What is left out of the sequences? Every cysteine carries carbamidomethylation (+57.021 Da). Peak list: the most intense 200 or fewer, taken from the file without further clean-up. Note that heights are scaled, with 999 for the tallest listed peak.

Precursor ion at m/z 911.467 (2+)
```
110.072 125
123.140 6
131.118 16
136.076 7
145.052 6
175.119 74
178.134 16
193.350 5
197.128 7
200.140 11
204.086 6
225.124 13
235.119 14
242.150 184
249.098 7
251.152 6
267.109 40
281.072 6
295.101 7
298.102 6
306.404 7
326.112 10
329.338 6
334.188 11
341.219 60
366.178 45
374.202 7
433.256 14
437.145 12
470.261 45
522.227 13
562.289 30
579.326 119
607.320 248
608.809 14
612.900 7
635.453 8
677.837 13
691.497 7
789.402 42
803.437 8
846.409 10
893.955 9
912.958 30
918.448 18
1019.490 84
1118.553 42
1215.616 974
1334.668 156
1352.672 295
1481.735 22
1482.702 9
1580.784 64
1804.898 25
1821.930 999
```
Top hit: LQVEHPVTEQVCQVR 0.99
Modifications: only the fixed ones | Formula: C77H128N24O25S | Intensity explained: 91% | Backbone bonds with an ion: 9 of 14 | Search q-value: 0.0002 | Observed mass: 1820.919 Da
Ions assigned:
1821.930	p
1215.616	y10
1352.672	y11
607.320	b5
242.150	b2
1334.668	y11-H2O
110.072	imm H
579.326	a5
1019.490	y8
175.119	y1
1580.784	y13
341.219	b3
366.178	internal-VEH
470.261	b4
789.402	y6
1118.553	y9
267.109	internal-EH
918.448	y7
235.119	internal-HP
225.124	b2-NH3
334.188	internal-HPV
846.409	y14-NH3 2+
803.437	b7
197.128	internal-PV
249.098	internal-EH-H2O

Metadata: This sample is of Trypanosoma brucei origin. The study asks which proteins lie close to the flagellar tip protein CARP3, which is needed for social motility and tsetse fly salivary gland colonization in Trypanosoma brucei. The sample: material: cells; time: bloodstream form. Protease used: trypsin. Mass spectrometer used: Q Exactive. The peak lists were processed by MaxQuant, which moves fragments of known charge to their 1+ m/z.